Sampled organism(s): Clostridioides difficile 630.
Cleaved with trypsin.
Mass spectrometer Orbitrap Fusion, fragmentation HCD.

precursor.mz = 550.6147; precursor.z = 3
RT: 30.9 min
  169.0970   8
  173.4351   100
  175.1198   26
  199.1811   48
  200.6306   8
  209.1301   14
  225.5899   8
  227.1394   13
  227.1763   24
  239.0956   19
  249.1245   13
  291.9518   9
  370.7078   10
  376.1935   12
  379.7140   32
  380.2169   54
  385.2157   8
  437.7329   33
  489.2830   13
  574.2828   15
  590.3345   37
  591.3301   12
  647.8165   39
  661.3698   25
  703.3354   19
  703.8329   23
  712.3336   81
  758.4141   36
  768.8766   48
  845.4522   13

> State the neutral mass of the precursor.
1648.822 Da. Working: subtract the proton mass 1.00728 from the m/z, then multiply by 3.

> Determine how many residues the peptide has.
It has 13 residues.

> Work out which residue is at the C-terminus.
R, arginine.

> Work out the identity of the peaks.
y1 +R at 175.1198, y5 2+ at 380.2169, y6 2+ +D at 437.7329, y9 2+ +TGD at 574.2828, y10 2+ +F at 647.8165, y11 2+ +E at 712.3336, y12 2+ +L at 768.8766, b2 +IL at 227.1763, y11-H2O 2+ at 703.3354, y11-NH3 2+ at 703.8329, a2 at 199.1811, internal FT at 249.1245

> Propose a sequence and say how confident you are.
ILEFTGDDLRWER
Match probability: 0.99

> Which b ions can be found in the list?
b2.

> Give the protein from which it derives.
Helicase loader ATPase, dnaI (dnaI, Q181Q5), residues 316 to 328.

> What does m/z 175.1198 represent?
The signal at m/z 175.1198 is annotated y1: the last residue (R), charge 1+.